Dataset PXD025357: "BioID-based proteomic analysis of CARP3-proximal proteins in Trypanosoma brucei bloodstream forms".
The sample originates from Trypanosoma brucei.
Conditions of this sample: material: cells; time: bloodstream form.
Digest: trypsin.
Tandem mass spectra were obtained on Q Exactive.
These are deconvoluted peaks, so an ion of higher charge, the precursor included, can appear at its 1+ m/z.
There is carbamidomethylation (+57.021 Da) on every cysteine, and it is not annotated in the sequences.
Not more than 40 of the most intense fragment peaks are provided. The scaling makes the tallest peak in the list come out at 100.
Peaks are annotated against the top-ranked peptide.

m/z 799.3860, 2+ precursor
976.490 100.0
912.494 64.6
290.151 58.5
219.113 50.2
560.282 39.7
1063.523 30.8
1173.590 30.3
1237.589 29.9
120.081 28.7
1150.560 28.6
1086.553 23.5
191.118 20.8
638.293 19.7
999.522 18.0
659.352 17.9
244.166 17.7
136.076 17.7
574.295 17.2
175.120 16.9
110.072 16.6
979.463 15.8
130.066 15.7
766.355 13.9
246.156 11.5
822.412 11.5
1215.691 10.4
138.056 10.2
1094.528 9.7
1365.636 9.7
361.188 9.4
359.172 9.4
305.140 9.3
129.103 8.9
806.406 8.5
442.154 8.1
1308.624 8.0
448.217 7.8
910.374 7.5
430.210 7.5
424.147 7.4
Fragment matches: 175.120: y(1), 638.293: y(5), 766.355: y(6), 976.490: y(8), 1063.523: y(9), 1150.560: y(10), 1237.589: y(11), 1308.624: y(12), 219.113: b(2), 290.151: b(3), 361.188: b(4), 448.217: b(5), 574.295: y(5)-64, 912.494: y(8)-64, 999.522: y(9)-64, 1086.553: y(10)-64, 1173.590: y(11)-64, 430.210: b(5)-18, 191.118: a(2), 120.081: F immonium
Candidates:
* FAAASSSPLQSM(+15.99)QTR, high, 99%
Mods: oxidation on M12; Chemical formula: C66H108N20O24S; Intensity explained: 69%; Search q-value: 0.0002; Taxon: Trypanosoma brucei; Measured neutral mass: 1596.757 Da; Order taken from the database: F1-A2, P8-L9, S11-T14